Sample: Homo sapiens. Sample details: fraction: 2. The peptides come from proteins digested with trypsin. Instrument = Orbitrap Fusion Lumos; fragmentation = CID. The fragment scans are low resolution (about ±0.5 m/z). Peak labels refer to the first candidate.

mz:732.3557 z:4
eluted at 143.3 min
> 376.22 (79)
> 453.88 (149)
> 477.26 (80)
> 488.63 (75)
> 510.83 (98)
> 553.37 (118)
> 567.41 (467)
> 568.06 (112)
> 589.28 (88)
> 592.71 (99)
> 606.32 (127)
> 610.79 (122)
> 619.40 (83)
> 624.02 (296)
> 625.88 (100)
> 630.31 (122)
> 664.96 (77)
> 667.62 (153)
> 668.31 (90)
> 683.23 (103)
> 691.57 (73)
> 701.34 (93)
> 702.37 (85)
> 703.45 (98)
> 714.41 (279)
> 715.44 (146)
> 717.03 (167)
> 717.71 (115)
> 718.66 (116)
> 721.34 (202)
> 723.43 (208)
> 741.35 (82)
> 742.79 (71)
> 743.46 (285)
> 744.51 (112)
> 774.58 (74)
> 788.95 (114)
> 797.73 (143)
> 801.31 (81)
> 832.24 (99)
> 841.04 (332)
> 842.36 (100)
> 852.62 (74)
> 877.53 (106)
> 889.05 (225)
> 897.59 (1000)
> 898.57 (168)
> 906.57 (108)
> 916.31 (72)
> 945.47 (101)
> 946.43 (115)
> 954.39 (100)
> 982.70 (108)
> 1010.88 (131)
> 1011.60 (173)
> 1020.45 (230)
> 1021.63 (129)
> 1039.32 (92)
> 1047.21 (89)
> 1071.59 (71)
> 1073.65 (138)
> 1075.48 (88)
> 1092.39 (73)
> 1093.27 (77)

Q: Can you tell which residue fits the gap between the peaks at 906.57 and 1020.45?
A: Taking the difference yields 113.88, in agreement with asparagine (N), residue mass 114.04.

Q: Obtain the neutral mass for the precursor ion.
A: Take the m/z, subtract 1.00728, multiply what remains by 4, and you get 2925.394 Da.

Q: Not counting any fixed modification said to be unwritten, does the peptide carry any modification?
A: Yes, the peptide has a TMT 6/10/11-plex tag on the N-terminus.

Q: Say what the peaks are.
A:
477.26: y4
606.32: y5 +E
841.04: y14++
897.59: y15++ +I
1010.88: y17++ +NI
630.31: b4
743.46: b5 +L
906.57: b6 +Y
1020.45: b7 +N
567.41: b8++ +I
982.70: b15++
1047.21: b16++ +E
589.28: y5-NH3
946.43: y8-NH3
1075.48: y9-NH3
744.51: b5 iso1
1021.63: b7 iso1

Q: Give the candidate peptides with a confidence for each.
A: (tmt)-ALDTLYNIISNEEEEEVEENSTR (confidence 99%)